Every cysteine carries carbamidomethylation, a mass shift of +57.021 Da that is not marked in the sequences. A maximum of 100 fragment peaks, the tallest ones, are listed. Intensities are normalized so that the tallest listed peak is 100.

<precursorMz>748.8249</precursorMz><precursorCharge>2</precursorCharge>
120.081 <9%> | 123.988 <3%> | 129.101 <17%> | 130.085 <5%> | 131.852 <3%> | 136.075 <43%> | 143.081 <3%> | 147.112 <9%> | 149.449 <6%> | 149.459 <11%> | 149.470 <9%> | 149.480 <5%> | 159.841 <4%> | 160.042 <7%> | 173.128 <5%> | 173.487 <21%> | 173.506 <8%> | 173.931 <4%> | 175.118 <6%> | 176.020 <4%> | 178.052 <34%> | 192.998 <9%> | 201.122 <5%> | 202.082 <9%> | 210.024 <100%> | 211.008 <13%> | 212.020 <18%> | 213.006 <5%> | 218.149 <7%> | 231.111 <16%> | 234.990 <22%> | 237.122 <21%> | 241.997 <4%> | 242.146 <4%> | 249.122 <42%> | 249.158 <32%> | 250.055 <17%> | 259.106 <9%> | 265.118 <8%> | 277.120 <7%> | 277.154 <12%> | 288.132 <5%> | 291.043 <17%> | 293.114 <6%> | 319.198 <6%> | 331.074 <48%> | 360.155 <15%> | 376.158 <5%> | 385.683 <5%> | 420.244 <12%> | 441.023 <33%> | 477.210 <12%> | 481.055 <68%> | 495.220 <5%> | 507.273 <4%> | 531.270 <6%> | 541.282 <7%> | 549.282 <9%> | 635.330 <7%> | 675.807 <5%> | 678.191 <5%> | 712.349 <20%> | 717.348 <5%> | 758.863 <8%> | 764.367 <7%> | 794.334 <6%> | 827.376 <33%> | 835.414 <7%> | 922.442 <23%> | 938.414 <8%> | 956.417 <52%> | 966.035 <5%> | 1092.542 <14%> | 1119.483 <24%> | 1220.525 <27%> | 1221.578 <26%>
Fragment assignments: 147.112 y1, 218.149 y2, 319.198 y3, 420.244 y4, 549.282 y5, 712.349 y6, 827.376 y7, 956.417 y8, 1119.483 y9, 1220.525 y10, 277.120 b2, 129.101 y1-H2O, 130.085 y1-NH3, 201.122 y2-NH3, 531.270 y5-H2O, 938.414 y8-H2O, 259.106 b2-H2O, 360.155 b3-H2O, 249.122 a2, 120.081 imm. F, 136.075 imm. Y
Shortlist:
- EFTYEDYETTAK | confident, 99%
Mods: none
Chemical formula: C67H93N13O26
Cleavages seen: 10 of 11
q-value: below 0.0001

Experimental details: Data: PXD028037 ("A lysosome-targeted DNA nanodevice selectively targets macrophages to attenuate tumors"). Species sampled: Mus musculus. Protease: trypsin. Tandem mass spectra were obtained on Orbitrap Fusion Lumos by means of HCD fragmentation.